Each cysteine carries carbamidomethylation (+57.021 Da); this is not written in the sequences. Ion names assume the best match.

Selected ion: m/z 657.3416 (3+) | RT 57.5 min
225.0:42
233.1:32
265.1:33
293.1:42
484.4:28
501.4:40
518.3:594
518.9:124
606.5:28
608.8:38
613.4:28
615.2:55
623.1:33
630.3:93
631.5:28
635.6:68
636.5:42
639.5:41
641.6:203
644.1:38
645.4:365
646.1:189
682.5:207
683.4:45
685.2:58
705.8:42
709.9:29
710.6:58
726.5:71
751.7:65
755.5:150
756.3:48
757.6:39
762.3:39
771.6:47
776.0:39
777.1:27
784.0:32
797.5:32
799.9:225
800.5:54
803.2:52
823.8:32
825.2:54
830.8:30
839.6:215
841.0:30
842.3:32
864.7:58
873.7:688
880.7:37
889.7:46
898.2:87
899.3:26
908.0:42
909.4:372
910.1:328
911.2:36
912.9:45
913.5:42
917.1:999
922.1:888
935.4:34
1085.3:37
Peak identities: 518.3: y7^2 | 726.5: y11^2 | 799.9: y12^2 | 873.7: y13^2 | 917.1: y14^2 | 225.0: b2 | 935.4: b8 | 682.5: b11^2 | 898.2: b14^2
Possible identities:
- HSFFSTIDWNKLYRR | confident
Calculated mass: 1968.9959 Da
Bonds covered: 7 of 14
Precursor neutral mass: 1969.003 Da
Residues whose order the peaks leave open: S5-D8, W9-K11, L12-R14

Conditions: Organism of origin: Homo sapiens. Experimental condition: material: cultured cells; health: colorectal cancer; mixed cell lines: SW480 (non-metastatic) and SW620 (metastatic). Enzyme: trypsin. Source instrument: LTQ Orbitrap Velos. MS2 resolution: low (0.5 m/z tolerance).